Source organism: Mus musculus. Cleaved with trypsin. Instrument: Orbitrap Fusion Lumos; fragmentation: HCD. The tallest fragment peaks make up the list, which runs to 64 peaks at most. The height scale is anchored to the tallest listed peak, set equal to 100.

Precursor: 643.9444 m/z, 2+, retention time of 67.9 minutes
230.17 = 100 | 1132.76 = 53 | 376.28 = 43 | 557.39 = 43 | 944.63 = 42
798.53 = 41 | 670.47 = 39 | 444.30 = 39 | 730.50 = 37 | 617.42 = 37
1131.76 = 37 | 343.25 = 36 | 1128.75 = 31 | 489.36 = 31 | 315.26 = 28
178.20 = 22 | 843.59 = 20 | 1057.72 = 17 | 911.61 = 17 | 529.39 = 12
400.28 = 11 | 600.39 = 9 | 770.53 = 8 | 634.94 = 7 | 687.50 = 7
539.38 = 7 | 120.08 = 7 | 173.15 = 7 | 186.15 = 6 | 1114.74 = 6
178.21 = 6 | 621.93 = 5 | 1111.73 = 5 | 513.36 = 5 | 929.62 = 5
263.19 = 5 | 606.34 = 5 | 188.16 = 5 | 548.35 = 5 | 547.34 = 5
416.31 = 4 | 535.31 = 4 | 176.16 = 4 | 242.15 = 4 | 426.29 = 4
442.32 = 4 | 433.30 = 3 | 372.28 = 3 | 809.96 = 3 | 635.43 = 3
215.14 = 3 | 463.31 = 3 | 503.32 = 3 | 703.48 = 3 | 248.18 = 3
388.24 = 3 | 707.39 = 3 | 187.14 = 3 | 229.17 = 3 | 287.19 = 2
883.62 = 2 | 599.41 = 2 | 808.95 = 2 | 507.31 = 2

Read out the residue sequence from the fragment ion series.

Precursor m/z = 643.9444, charge = 2+, neutral mass = 1285.874 Da.

The y series is read from the C-terminus and starts from water plus a proton (19.018):
y1 376.28: +357.26 = K(+229.16)
y2 489.36: +113.08 = L/I
y3 617.42: +128.06 = Q
y4 730.50: +113.08 = L/I
y5 843.59: +113.09 = L/I
y6 944.63: +101.04 = T
Taking the last y ion from MH+ leaves 342.25 = L/I with the terminal +229.16

b ions, from the N-terminus, starting at a proton (1.007):
b1 343.25: +342.24 = L/I with the terminal +229.16
b2 444.30: +101.05 = T
b3 557.39: +113.09 = L/I
b4 670.47: +113.08 = L/I
b5 798.53: +128.06 = Q
b6 911.61: +113.08 = L/I
From the final b ion to the whole peptide (MH+ minus water): 357.26 = K(+229.16)

The matching peptide is [TMT6plex]-LTLLQLK[TMT6plex]; 1285.874 Da is its calculated mass. Caveat: nothing in these steps tells L from I.

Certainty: high
Explained peaks: y1 = 376.28, y2 = 489.36, y3 = 617.42, y4 = 730.50, y5 = 843.59, y6 = 944.63, b1 = 343.25, b2 = 444.30, b3 = 557.39, b4 = 670.47, b5 = 798.53, b6 = 911.61, y3-H2O = 599.41, y3-NH3 = 600.39, b2-H2O = 426.29, b3-H2O = 539.38, a1 = 315.26, a2 = 416.31, a3 = 529.39, a5 = 770.53, a6 = 883.62, precursor-H2O²⁺ = 634.94, precursor-NH3²⁺ = 635.43, TL-CO internal = 187.14, TL internal = 215.14, LQ internal = 242.15, tag ion = 230.17